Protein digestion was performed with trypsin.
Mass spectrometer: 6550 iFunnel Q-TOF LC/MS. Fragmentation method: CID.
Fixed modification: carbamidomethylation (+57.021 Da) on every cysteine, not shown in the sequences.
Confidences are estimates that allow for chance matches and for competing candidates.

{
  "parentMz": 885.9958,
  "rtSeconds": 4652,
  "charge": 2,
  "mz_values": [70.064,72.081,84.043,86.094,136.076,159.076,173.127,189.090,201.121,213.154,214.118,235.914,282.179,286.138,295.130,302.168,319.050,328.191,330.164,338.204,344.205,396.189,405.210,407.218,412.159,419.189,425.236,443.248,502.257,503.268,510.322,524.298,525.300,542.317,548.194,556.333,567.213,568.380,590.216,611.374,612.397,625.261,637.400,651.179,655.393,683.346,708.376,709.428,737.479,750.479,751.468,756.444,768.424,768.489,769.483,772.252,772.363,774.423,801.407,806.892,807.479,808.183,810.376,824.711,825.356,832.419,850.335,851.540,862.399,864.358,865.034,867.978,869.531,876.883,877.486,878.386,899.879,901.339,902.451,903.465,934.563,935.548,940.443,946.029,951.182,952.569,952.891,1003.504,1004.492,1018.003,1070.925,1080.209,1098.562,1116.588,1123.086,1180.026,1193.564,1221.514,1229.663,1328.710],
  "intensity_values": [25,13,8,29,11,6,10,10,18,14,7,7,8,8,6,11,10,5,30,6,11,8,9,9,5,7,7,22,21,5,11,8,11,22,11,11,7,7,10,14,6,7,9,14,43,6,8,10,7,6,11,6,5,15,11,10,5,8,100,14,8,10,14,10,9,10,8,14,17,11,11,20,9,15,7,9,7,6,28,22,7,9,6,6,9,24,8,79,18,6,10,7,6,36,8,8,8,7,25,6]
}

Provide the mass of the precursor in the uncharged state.
1769.977 Da, obtained as 2 × (m/z − 1.00728).

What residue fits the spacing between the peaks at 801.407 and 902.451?
The gap comes to 101.044. The residue that fits is threonine (T), residue mass 101.048.

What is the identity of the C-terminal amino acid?
R (arginine).

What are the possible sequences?
SIELVLLTTPTTPTER (confidence 99%)

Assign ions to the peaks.
70.064 (imm(P)); 72.081 (imm(V)); 84.043 (imm(E-H2O)); 86.094 (imm(L/I)); 173.127 (a(2)+); 201.121 (b(2)+); 302.168 (a(3)+); 330.164 (b(3)+); 405.210 (y(3)+); 425.236 (b(4)-H2O+); 443.248 (b(4)+); 502.257 (y(4)+); 524.298 (b(5)-H2O+); 542.317 (b(5)+); 637.400 (b(6)-H2O+); 655.393 (b(6)+); 750.479 (b(7)-H2O+); 768.489 (b(7)+); 801.407 (y(7)+); 851.540 (b(8)-H2O+); 869.531 (b(8)+); 877.486 (precursor-NH3++); 902.451 (y(8)+); 952.569 (b(9)-H2O+); 1003.504 (y(9)+); 1098.562 (y(10)-H2O+); 1116.588 (y(10)+); 1229.663 (y(11)+)

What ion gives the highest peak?
m/z 801.407 corresponds to y(7)+, i.e. the last 7 residues (PTTPTER), charge 1+.

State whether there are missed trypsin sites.
None were missed.